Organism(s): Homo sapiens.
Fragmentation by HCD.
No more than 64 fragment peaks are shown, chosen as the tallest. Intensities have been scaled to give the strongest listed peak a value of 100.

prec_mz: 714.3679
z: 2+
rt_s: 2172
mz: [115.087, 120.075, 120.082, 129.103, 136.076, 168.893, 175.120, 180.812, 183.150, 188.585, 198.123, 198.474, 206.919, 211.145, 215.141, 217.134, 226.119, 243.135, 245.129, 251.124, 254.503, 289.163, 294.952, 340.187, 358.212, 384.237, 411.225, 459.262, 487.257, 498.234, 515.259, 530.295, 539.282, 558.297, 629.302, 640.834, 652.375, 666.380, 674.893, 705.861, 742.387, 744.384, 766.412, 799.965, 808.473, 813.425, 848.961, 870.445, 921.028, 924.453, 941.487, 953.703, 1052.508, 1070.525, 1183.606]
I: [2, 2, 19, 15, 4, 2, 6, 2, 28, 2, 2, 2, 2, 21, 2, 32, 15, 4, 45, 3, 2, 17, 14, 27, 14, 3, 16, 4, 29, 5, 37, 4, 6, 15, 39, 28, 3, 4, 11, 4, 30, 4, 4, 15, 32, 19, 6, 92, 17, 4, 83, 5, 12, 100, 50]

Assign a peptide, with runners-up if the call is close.
FPIEAGAINPENR
How sure: 99%

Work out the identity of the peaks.
y1 175.120; y2 289.163; y4 515.259; y5 629.302; y6 742.387; y7 813.425; y8 870.445; y9 941.487; y10 1070.525; y11 1183.606; y12++ 640.834; b2 245.129; b3 358.212; b4 487.257; b5 558.297; y4-NH3 498.234; y9-NH3 924.453; y10-H2O 1052.508; a2 217.134; a4 459.262; precursor-NH3++ 705.861; PI-CO internal 183.150; PI internal 211.145; IE-CO internal 215.141; IE internal 243.135; PIE internal 340.187; PIEA internal 411.225; PIEAGA internal 539.282; imm. F 120.082

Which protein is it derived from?
Putative neutrophil cytosol factor 1B (NCF1B, A6NI72), residues 59 to 71; it is shared, with other genes numbering 2.

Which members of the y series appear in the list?
y1, y2, y4, y5, y6, y7, y8, y9, y10, y11 and y12.

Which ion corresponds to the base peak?
That's y10 at m/z 1070.525, in other words the last 10 residues (EAGAINPENR), charge 1+.

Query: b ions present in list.
b2, b3, b4 and b5.